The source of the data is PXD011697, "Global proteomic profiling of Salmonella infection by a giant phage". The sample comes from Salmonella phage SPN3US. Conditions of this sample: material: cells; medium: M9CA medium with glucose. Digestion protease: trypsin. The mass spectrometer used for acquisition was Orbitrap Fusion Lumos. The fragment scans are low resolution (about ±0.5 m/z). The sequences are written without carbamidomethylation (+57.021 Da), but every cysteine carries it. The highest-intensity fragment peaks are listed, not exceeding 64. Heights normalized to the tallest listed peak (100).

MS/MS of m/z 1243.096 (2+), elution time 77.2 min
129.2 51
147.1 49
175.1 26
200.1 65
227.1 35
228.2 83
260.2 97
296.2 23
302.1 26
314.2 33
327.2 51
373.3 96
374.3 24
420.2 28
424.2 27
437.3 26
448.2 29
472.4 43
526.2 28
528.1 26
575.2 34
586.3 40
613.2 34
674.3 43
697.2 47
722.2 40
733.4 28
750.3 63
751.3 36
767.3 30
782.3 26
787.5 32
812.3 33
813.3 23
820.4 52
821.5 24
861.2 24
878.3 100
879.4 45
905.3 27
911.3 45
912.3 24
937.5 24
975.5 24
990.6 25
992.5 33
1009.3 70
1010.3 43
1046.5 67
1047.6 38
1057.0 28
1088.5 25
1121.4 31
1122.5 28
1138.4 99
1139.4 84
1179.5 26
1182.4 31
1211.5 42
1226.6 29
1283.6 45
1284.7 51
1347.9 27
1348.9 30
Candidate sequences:
1. NIVDGNHQMEPGM(+15.99)PESFNVLLK (secure)
Mods: oxidation on M13
Theoretical neutral mass: 2484.1777 Da
Bond coverage: 14 of 21
Neutral mass: 2484.177 Da
Annotation: b8 (878.3), b10 (1138.4), y2 (260.2), y3 (373.3), b10 iso1 (1139.4), b2 (228.2), b9 (1009.3), y9 (1046.5), a2 (200.1), b7 (750.3), y7 (820.4), b3 (327.2), y1-H2O (129.2), y1 (147.1), b8 iso1 (879.4), y4 (472.4), b9 iso1 (1010.3), y12^2 (674.3), y5 (586.3), y9 iso1 (1047.6), b7 iso1 (751.3), b6 (613.2), y6 or b7-NH3 (733.4), b19^2 (1057.0), b4-H2O (424.2), b8-NH3 (861.2), y16^2 (937.5), y7 iso1 (821.5), y3 iso1 (374.3)